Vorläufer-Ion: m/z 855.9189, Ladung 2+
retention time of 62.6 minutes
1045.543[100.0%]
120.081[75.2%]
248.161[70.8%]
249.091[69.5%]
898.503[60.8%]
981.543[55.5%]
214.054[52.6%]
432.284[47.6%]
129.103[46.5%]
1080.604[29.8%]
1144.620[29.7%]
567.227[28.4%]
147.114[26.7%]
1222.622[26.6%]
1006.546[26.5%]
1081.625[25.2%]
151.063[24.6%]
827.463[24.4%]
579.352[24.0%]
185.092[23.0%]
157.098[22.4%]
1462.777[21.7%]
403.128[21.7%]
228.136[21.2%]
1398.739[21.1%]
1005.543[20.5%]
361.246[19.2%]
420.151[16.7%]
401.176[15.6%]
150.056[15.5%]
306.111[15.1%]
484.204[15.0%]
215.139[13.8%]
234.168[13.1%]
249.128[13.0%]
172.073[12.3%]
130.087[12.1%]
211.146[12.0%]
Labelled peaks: y1 +K at 147.11, y2 +T at 248.16, y3 +I at 361.25, y4 +A at 432.28, y5 +F at 579.35, y7 +TF at 827.46, y8 +A at 898.50, y9 +M[Oxidation] at 1045.54, y10 +V at 1144.62, b2 +TM[Oxidation] at 249.09, b3 +G at 306.11, b5 +NF at 567.23, y1-H2O at 129.10, y1-NH3 at 130.09, y9-CH4SO at 981.54, y13-CH4SO at 1398.74, b2-CH4SO at 185.09, b4-NH3 at 403.13, int(GN) at 172.07, int(IT) at 215.14, immonium F at 120.08
Best match: TM[Oxidation]GNFVM[Oxidation]ATFFAITK
How sure: secure, 99%
Modified residues: oxidation on M2 and oxidation on M7
Chemical formula: C78H119N17O22S2
Calculated mass: 1709.8157 Da
Error: +4.4 ppm
Backbone bonds with an ion: 11 of 14
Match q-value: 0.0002
Protein: Small ribosomal subunit protein uS5 (rps2, P27685)
Organism: Dictyostelium discoideum
Observed mass: 1709.823 Da

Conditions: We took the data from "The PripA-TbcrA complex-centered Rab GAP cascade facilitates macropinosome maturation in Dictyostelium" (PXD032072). This one is from Dictyostelium discoideum. Digestion protease: trypsin. The spectra come from Q Exactive, and fragmentation was by HCD.